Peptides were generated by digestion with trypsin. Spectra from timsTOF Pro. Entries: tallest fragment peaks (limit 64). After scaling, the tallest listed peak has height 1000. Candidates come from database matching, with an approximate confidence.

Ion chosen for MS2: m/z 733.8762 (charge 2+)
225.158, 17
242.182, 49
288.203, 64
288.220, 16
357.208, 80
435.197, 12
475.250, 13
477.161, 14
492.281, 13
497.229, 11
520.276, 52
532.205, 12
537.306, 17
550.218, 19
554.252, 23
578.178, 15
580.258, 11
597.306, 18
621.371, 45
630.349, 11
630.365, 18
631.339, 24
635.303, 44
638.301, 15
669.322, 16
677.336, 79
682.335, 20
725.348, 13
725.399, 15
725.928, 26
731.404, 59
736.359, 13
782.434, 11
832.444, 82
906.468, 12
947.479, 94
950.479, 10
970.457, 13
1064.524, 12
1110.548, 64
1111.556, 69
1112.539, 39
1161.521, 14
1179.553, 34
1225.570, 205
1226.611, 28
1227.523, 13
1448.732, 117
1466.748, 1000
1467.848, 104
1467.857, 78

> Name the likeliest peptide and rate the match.
LKDYDTTNLDIR
ID confidence: near certain, 99%

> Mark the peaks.
1466.75 parent
1225.57 y10
947.48 y8
832.44 y7
677.34 y11++
1111.56 y9 13C
288.20 y2
1110.55 y9
731.40 y6
520.28 b4
635.30 b5
1179.55 b10
225.16 b2-NH3
492.28 a4
736.36 b6
1064.52 b9

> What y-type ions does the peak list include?
y2, y6, y7, y8, y9, y10 and y11.

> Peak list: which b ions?
b4, b5, b6, b9 and b10.